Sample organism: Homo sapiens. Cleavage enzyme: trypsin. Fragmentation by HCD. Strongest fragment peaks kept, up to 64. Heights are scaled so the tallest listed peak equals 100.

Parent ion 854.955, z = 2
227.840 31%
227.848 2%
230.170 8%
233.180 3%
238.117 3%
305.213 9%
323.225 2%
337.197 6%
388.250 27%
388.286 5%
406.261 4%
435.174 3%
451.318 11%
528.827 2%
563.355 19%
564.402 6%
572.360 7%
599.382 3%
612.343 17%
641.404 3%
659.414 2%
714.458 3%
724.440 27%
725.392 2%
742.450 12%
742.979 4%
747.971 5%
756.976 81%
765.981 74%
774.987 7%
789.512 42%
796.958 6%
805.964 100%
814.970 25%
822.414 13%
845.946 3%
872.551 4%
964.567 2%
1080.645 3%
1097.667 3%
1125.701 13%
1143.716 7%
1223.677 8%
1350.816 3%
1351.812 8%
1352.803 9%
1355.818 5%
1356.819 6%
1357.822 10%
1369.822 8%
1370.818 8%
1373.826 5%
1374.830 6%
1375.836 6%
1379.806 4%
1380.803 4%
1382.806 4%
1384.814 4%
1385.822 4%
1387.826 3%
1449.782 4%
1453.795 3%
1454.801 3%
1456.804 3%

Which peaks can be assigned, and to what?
[(451.32, "y1+ +K(tmtpro)"), (564.40, "y2+ +L"), (789.51, "y4+ +PQ"), (1223.68, "y7+ +PRT(ph)"), (612.34, "y7++"), (872.55, "y5-H3PO4+"), (1125.70, "y7-H3PO4+"), (563.36, "y7-H3PO4++"), (641.40, "b3-H3PO4+"), (822.41, "b4-H3PO4+"), (805.96, "prec-H3PO4++"), (845.95, "prec-H2O++"), (435.17, "internal-PRT(ph)"), (305.21, "intact tag")]

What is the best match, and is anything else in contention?
- (tmtpro)-T(ph)PRT(ph)PQLK(tmtpro) (almost certain, 99%)

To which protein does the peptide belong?
La-related protein 1 (LARP1, Q6PKG0), residues 785 to 792.

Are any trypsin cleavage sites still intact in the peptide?
Uncut after R3; total 1.

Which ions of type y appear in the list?
y1, y2, y4 and y7.